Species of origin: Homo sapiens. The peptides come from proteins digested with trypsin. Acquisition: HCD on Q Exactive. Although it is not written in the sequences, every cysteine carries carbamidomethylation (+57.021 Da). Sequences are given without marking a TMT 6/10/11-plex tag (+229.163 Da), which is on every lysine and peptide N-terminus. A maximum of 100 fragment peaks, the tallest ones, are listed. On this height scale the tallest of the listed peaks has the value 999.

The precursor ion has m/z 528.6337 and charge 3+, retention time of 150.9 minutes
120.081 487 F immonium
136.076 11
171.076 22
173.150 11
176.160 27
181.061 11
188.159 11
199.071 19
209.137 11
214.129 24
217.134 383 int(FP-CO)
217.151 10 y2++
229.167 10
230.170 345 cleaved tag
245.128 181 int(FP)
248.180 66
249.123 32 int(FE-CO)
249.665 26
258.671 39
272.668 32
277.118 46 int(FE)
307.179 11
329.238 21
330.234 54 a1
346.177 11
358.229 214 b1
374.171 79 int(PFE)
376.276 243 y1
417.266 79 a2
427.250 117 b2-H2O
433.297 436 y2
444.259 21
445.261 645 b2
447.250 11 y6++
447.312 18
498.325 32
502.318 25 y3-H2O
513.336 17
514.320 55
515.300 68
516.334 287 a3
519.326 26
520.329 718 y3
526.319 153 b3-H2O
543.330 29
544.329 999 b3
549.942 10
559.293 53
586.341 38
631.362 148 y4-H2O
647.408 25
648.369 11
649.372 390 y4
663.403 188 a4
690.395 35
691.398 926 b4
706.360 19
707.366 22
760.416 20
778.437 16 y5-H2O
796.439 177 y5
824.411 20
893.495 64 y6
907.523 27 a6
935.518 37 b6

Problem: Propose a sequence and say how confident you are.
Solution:
  QSVFPFESGK, probability 0.99